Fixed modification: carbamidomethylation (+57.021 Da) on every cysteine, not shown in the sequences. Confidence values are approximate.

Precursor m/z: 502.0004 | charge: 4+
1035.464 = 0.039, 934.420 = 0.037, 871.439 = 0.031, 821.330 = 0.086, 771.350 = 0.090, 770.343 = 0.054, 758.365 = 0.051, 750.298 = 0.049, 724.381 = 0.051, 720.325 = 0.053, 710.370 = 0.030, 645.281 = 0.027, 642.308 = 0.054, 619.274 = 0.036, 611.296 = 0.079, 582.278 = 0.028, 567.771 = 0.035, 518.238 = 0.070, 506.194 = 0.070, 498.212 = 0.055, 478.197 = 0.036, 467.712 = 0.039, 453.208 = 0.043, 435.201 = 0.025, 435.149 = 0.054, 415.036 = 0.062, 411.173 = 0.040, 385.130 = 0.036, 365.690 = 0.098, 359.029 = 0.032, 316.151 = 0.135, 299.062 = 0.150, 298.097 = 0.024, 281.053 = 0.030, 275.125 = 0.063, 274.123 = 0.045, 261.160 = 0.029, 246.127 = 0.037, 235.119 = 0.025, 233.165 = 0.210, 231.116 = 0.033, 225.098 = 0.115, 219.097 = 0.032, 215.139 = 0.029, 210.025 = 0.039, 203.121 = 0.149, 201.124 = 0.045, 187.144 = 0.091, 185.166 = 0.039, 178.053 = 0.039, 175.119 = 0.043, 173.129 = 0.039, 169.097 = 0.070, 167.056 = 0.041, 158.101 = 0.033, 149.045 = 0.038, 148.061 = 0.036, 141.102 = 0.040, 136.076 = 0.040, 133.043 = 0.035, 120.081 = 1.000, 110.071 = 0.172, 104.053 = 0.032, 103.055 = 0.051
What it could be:
- FLSHCLLVTLACHHPAE: 99%
Modifications: only the fixed ones | Mass error: +0.8 ppm | Intensity explained: 67% | Bond coverage: 12 of 16 | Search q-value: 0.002 | Neutral mass: 2003.972 Da | Specificity: one end was not made by the enzyme
Assignments: immonium H at 110.071, immonium F at 120.081, immonium C(cam) at 133.043, int. PA-CO at 141.102, y1 at 148.061, int. PA at 169.097, int. LS-CO at 173.129, int. TL-CO at 187.144, int. LS at 201.124, int. TL at 215.139, y2 at 219.097, int. SH at 225.098, a2 at 233.165, int. HP at 235.119, int. CL-CO at 246.127, b2 at 261.160, int. CL at 274.123, int. HH at 275.125, int. HC at 298.097, y3 at 316.151, int. SHC at 385.130, y7²⁺ at 411.173, y4-H2O at 435.201, y4 at 453.208, y8²⁺ at 467.712, int. LSHC at 498.212, int. ACHH at 506.194, y9²⁺ at 518.238, y10²⁺ at 567.771, y15³⁺ at 582.278, b5 at 645.281, y6 at 750.298, b6 at 758.365, y7 at 821.330, b7 at 871.439, y8 at 934.420, y9 at 1035.464

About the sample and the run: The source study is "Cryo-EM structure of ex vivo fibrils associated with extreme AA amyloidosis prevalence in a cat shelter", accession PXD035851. The sample derives from Felis catus. Sample details: strain: domestic short hair; material: kidney; health: AA amyloidosis with renal failure; setting: animal shelter. The enzyme used for digestion was trypsin. For these measurements the instrument was Q Exactive and fragmentation was done by HCD.